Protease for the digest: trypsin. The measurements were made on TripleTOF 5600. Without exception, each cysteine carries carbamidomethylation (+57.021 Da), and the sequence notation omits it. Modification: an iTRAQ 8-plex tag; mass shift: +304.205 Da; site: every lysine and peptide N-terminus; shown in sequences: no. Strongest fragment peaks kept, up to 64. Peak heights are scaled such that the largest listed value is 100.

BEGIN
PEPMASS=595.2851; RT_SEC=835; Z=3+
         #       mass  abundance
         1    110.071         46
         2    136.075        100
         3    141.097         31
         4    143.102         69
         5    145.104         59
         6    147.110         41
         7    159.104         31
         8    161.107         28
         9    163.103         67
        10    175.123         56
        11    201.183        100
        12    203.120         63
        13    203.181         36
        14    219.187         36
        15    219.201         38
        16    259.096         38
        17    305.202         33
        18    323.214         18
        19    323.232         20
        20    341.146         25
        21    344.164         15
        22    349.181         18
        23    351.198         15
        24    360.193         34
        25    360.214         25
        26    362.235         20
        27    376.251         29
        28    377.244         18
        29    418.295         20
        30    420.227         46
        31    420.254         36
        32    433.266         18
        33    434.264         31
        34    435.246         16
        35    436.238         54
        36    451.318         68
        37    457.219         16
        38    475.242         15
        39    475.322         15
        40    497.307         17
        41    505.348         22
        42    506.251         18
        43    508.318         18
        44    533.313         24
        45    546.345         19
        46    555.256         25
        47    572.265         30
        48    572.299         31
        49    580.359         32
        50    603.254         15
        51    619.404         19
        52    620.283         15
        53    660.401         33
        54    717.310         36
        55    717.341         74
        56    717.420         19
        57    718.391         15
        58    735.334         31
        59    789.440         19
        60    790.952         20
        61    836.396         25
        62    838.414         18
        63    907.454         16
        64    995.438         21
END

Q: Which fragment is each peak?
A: y5 (620.283) | y6 (717.341) | y8 (995.438) | b1 (418.295) | b2 (546.345) | b3 (660.401) | b4 (789.440) | y5-NH3 (603.254) | immonium Y (136.075)

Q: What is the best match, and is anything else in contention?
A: LQNEYDPNEMAR
Probability: 0.99

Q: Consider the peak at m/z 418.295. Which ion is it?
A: Ion: b1. m/z: 418.295. Corresponds to the first residue (L), charge 1+.

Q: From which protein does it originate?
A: non-specific serine/threonine protein kinase (Ahy_A05g023165, A0A445D2P2), residues 536 to 547 (not unique: other genes encoding it, 2).

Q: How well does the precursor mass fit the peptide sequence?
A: Calc. m/z 595.2911, error -10.0 ppm.